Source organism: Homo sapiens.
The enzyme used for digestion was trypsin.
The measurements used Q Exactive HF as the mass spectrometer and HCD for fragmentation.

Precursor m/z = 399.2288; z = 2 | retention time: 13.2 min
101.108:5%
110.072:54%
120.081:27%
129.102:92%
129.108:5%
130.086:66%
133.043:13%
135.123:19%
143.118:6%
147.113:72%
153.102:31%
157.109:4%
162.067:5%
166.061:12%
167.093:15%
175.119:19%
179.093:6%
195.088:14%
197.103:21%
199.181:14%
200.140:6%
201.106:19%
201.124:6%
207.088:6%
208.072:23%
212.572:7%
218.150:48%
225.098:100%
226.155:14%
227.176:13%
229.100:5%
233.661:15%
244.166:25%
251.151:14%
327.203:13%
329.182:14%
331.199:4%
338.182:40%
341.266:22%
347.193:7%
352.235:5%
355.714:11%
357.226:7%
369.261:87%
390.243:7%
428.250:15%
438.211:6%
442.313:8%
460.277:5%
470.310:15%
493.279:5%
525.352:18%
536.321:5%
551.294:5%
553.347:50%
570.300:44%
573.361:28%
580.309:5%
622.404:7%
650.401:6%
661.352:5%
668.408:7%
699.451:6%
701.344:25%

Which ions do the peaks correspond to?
{"101.108": "imm K", "110.072": "imm H", "129.102": "y1-H2O", "130.086": "y1-NH3", "147.113": "y1", "197.103": "a2", "200.140": "y2-H2O", "201.124": "y2-NH3", "207.088": "b2-H2O", "218.150": "y2", "225.098": "b2", "329.182": "y3-H2O", "338.182": "b3", "347.193": "y3", "355.714": "y6^2", "460.277": "y4", "493.279": "int. HLIE", "573.361": "y5", "580.309": "b5"}

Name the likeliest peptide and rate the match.
SHLIEAK - 99%

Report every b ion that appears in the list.
b2, b3 and b5.

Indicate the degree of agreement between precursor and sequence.
Computed m/z 399.2294, giving -1.6 ppm error.

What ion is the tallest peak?
The peak at m/z 225.098 is b2: the first 2 residues (SH), charge 1+.

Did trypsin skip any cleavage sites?
It has none.